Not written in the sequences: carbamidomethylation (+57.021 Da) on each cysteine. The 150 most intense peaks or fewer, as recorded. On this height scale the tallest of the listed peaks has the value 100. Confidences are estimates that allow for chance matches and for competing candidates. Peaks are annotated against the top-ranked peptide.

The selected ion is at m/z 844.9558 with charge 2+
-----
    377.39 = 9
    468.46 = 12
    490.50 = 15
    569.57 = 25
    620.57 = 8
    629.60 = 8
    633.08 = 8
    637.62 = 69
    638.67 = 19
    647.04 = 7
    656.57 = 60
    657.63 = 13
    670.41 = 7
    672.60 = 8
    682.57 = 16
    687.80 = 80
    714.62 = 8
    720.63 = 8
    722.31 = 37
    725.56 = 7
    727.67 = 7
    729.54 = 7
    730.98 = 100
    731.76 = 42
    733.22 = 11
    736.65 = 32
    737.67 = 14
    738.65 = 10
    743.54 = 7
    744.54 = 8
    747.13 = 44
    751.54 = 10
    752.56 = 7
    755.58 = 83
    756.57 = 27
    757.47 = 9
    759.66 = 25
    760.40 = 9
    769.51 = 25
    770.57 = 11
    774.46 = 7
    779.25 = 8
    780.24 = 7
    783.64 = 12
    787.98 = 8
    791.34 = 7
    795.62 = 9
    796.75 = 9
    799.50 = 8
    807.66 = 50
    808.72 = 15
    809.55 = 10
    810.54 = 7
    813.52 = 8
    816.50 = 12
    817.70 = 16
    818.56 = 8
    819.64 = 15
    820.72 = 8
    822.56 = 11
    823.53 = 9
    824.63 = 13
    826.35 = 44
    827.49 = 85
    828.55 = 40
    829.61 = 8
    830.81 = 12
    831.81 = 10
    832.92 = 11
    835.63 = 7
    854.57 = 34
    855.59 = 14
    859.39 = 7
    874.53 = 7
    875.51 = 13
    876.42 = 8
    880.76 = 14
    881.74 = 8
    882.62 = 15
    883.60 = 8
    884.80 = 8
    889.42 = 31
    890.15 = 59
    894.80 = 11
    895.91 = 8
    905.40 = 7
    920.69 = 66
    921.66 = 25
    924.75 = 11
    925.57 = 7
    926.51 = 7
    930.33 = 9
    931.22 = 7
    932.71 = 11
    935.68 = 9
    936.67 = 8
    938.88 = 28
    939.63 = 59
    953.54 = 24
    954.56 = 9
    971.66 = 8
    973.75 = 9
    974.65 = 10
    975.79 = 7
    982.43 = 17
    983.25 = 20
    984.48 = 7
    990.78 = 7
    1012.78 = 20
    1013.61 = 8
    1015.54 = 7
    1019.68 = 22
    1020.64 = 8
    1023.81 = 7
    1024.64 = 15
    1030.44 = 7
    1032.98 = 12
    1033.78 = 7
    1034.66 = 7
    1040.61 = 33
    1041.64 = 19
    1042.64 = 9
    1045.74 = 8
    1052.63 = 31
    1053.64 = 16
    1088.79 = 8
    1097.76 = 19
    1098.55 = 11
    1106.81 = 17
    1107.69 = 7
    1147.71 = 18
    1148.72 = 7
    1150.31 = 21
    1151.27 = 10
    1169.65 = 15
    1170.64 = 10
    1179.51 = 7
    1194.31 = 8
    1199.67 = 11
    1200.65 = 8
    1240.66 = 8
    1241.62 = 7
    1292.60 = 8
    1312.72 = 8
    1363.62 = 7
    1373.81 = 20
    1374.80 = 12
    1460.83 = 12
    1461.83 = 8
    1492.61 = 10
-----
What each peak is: {"377.39": "y3 +AMR", "490.50": "y4 +L", "637.62": "y5 +F", "736.65": "y6 +V", "807.66": "y7 +A", "920.69": "y8 +L", "1019.68": "y9 +V", "1147.71": "y10 +Q", "1373.81": "y12 +PE", "687.80": "y12++", "1460.83": "y13 +S", "730.98": "y13++", "795.62": "y14++ +E", "670.41": "b6", "769.51": "b7 +V", "882.62": "b8 +L", "953.54": "b9 +A", "1052.63": "b10 +V", "1199.67": "b11 +F", "1312.72": "b12 +L", "620.57": "y5-NH3", "751.54": "b7-H2O", "935.68": "b9-H2O", "1034.66": "b10-H2O", "638.67": "y5 iso1", "737.67": "y6 iso1", "770.57": "b7 iso1", "808.72": "y7 iso1", "883.60": "b8 iso1", "921.66": "y8 iso1", "954.56": "b9 iso1", "1020.64": "y9 iso1", "1053.64": "b10 iso1", "1148.72": "y10 iso1", "1200.65": "b11 iso1", "1374.80": "y12 iso1", "1461.83": "y13 iso1"}
Hits:
1. VESPEQVLAVFLAMR [99%]
Mods: none
Molecular formula: C76H125N19O22S
Precursor error: +0.2 ppm
Intensity explained: 33%
Protein match: Uncharacterized protein (CHLRE_12g508300v5, A8IKA6)
Species: Chlamydomonas reinhardtii
Measured neutral mass: 1687.897 Da
Residues whose order the peaks leave open: P4-E5, A13-R15

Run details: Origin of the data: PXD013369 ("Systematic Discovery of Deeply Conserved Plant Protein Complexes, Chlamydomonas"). organism=Chlamydomonas reinhardtii. Sample details: run type: fraction series; material: whole cells; fraction: 50. The peptides come from proteins digested with trypsin. Precursors were fragmented using CID. The fragment scans are low resolution (about ±0.5 m/z).